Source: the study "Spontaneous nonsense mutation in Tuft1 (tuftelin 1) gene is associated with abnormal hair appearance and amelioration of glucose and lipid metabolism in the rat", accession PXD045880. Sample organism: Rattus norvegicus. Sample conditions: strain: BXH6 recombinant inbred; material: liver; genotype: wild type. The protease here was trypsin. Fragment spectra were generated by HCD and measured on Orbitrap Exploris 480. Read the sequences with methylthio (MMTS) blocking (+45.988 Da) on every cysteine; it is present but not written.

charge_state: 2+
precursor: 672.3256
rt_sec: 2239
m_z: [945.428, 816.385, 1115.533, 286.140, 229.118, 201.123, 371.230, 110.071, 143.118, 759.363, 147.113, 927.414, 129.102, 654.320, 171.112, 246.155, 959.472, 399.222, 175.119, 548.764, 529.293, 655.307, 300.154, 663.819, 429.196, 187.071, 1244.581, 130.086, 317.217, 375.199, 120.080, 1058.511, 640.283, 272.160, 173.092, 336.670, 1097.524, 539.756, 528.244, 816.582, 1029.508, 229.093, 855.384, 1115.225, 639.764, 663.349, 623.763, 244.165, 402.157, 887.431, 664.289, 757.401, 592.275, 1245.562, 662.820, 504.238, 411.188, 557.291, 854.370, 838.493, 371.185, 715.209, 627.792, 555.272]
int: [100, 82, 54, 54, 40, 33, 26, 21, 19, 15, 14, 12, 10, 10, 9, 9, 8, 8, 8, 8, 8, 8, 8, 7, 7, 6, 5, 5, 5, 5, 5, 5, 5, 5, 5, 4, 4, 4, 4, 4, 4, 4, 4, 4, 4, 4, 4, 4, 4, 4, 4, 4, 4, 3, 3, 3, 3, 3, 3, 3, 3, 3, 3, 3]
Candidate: VEGIEGSPAEEAR
Assignment confidence: 99%
Precursor error: +0.1 ppm | Intensity explained: 71% | Species: Rattus norvegicus | Precursor neutral mass: 1342.637 Da | Order taken from the database: P8-A9
Matched peaks: [(175.119, "y1"), (246.155, "y2"), (375.199, "y3"), (504.238, "y4"), (336.670, "y6++"), (759.363, "y7"), (816.385, "y8"), (945.428, "y9"), (1058.511, "y10"), (1115.533, "y11"), (1244.581, "y12"), (229.118, "b2"), (286.140, "b3"), (399.222, "b4"), (655.307, "y6-NH3"), (927.414, "y9-H2O"), (1097.524, "y11-H2O"), (201.123, "a2"), (371.230, "a4"), (143.118, "internal-GI-CO"), (171.112, "internal-GI"), (187.071, "internal-EG"), (300.154, "internal-EGI"), (429.196, "internal-EGIE")]